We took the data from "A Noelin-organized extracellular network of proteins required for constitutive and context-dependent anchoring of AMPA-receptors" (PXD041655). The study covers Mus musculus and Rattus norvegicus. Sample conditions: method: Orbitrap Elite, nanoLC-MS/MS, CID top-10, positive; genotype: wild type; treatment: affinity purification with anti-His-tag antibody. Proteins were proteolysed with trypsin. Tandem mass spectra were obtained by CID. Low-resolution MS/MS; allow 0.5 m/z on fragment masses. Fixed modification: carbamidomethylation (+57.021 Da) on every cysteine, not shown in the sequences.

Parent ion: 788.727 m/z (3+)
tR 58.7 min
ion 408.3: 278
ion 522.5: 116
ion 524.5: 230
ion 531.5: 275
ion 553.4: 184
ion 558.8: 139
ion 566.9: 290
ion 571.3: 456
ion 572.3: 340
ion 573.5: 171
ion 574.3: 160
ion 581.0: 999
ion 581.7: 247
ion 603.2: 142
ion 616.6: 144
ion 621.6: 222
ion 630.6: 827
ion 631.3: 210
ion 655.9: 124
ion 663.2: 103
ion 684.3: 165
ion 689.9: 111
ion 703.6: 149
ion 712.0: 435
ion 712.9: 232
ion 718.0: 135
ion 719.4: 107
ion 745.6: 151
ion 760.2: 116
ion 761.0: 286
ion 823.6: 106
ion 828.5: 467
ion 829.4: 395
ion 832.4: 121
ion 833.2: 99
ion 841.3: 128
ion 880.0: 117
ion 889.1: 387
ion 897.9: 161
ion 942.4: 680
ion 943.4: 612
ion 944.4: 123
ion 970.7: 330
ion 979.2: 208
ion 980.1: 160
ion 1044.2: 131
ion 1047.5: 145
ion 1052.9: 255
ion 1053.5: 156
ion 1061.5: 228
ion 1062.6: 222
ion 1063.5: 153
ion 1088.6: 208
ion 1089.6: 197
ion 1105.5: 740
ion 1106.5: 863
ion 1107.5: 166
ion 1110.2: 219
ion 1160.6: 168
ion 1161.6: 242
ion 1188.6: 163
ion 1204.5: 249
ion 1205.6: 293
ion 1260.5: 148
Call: LPHPWSGTGQVVYNGSIYFNK
Estimated confidence: 99%
Mods: none
Molecular formula: C111H158N28O30
Calculated mass: 2363.1699 Da
Explained intensity: 39%
Bonds covered: 9 of 20
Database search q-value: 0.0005
Order not fixed by the main ion series: L1-W5, S6-Q10, G15-S16, F19-K21
Fragment annotation: 408.3: y3+, 531.5: b10++, 571.3: y4+, 581.0: b11++, 630.6: b12++, 631.3: b5+, 684.3: y5+, 712.0: b13++, 828.5: y7+, 841.3: b16++, 942.4: y8+, 979.2: b18++, 1061.5: b10+, 1105.5: y9+, 1160.6: b11+, 1204.5: y10+